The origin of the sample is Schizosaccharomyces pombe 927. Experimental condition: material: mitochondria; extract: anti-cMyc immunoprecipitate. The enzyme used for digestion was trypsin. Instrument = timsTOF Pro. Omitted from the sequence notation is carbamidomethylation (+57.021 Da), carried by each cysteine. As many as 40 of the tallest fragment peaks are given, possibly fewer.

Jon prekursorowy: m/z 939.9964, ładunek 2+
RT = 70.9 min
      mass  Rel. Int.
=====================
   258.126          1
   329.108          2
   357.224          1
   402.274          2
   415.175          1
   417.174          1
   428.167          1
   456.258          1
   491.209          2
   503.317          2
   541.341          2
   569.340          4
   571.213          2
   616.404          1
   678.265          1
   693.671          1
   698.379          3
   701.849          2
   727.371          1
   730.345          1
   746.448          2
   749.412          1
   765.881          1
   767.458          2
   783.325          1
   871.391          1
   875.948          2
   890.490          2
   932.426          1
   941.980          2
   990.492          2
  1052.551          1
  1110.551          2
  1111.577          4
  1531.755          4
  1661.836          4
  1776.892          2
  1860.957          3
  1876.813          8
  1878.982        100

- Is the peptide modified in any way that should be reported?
  No, nothing to report.

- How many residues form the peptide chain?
  18 residues.

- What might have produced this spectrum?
    KQGAALEEYGTDLTALAK 0.99

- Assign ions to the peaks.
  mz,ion
402.274,y4
503.317,y5 +T
616.404,y6 +L
1052.551,y10
875.948,y17^2
456.258,b5
569.340,b6 +L
698.379,b7 +E
990.492,b9 +EY
1661.836,b16
765.881,b15-18^2
1878.982,precursor

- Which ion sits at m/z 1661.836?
  The ion observed at m/z 1661.836 is b16. It represents the first 16 residues (KQGAALEEYGTDLTAL), charge 1+.

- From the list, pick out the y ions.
  y4, y5, y6, y10 and y17.

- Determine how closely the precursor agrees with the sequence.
  The mass error is +2.5 ppm, as the calculated m/z is 939.9940.

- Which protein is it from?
  Heat shock protein 78, mitochondrial (hsp78, O74402), residues 89 to 106.